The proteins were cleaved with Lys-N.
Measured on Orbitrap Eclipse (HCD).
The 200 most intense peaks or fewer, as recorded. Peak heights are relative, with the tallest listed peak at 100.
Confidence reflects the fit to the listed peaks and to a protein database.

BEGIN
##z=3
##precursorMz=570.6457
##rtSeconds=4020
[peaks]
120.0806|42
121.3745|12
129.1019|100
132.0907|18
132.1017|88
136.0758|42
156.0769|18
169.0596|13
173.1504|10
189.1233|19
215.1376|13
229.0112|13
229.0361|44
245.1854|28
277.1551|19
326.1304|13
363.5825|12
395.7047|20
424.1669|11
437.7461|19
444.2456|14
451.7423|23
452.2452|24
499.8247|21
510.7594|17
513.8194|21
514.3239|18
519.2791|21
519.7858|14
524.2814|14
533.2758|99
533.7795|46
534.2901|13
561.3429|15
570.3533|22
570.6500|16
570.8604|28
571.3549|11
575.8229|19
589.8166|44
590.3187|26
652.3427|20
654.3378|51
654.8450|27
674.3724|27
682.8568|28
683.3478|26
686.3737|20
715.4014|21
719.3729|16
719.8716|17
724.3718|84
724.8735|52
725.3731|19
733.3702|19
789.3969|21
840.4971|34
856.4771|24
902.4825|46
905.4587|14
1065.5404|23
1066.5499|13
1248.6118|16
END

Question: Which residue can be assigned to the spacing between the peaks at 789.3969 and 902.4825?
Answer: The observed gap, 113.0856, agrees with the residue mass of leucine or isoleucine (L/I), 113.0841.

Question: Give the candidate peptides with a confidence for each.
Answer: KALSDHHIYLEGTLL [0.99]

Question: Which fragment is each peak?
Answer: 132.1017: y(1)+, 136.0758: imm(Y), 215.1376: int. TL, 245.1854: y(2)+, 277.1551: int. IY, 451.7423: b(8)++, 452.2452: b(8)++ M+1, 519.2791: int. IYLE, 533.2758: b(9)++, 533.7795: b(9)++ M+1, 589.8166: b(10)++, 590.3187: b(10)++ M+1, 652.3427: b(6)+, 654.3378: b(11)++, 654.8450: b(11)++ M+1, 682.8568: b(12)++, 724.3718: b(13)-H2O++, 724.8735: b(13)-H2O++ M+1, 725.3731: b(13)-H2O++ M+2, 733.3702: b(13)++, 789.3969: b(7)+, 902.4825: b(8)+, 1065.5404: b(9)+, 1066.5499: b(9)+ M+1

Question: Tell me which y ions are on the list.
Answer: y1 and y2.

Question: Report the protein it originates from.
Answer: Fructose-bisphosphate aldolase A (ALDOA, P04075), residues 215 to 229.

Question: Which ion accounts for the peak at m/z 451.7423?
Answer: m/z 451.7423 is assigned as b(8)++, that is, the first 8 residues (KALSDHHI), charge 2+.

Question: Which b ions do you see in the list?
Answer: b6, b7, b8, b9, b10, b11, b12 and b13.